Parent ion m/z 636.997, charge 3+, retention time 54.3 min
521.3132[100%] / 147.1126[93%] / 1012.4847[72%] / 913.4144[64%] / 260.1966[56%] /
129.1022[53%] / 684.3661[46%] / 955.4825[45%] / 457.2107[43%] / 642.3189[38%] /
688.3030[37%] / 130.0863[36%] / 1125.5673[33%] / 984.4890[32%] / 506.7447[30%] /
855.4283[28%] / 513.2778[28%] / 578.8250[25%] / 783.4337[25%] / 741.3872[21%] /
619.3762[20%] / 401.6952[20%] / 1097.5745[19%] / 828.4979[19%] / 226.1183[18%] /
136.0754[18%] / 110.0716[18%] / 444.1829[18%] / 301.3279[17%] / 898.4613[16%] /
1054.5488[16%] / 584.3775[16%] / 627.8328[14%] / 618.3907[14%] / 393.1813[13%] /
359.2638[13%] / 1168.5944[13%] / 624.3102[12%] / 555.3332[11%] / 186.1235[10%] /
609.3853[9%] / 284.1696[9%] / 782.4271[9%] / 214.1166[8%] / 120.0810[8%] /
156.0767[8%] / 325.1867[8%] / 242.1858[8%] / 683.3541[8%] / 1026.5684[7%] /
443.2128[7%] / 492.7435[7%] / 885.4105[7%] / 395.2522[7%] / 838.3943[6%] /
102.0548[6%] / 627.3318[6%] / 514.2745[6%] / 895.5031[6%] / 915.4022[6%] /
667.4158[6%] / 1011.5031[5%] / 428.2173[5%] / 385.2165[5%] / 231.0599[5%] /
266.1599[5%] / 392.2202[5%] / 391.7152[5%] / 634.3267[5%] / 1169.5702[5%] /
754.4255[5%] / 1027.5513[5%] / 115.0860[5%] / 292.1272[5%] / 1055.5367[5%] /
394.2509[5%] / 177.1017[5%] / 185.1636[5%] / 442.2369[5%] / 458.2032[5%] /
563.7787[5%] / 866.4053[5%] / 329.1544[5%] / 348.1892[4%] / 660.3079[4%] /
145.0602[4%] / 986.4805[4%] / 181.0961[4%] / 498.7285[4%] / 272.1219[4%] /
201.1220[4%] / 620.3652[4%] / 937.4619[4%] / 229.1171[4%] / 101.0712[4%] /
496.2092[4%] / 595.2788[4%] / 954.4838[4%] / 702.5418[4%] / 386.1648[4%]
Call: GDRILEVN(+0.98)GVNVEGATHK
ID confidence: 0.99
PTMs: deamidation on N8 | Monoisotopic mass: 1907.9701 Da | Share of listed intensity explained: 37% | Backbone bonds with an ion: 13 of 17 | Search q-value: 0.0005 | Protein match: Sorting nexin-27 (Snx27, Q3UHD6) | Protein positions: 96-113 | Precursor neutral mass: 1907.969 Da
Annotated peaks:
E immonium: 102.0548
H immonium: 110.0716
y1-H2O: 129.1022
y1-NH3: 130.0863
a2: 145.0602
y1: 147.1126
b3-H2O++: 156.0767
y2-H2O: 266.1599
int(VN(+0.98)G): 272.1219
y2: 284.1696
b3: 329.1544
y3: 385.2165
int(N(+0.98)GVN): 386.1648
b7++: 392.2202
y8++: 428.2173
b4: 442.2369
y5: 513.2778
y11++: 563.7787
y6-H2O: 624.3102
b12++: 634.3267
y6: 642.3189
b6: 684.3661
y7: 741.3872
b7: 783.4337
y8-NH3: 838.3943
y8: 855.4283
b8: 898.4613
b9-H2O: 937.4619
y9: 954.4838
b9: 955.4825
b10: 1054.5488
b11: 1168.5944

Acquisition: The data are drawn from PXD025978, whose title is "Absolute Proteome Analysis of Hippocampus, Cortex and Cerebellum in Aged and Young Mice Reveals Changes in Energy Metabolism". Sample organism: Mus musculus. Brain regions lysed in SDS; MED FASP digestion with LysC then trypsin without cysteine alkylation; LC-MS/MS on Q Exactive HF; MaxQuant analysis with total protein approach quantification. Sample details: strain: C57BL/10J; extract: SDS lysate, MED FASP LysC and trypsin digest. The enzyme used for digestion was trypsin. Mass spectrometer Q Exactive HF, fragmentation HCD.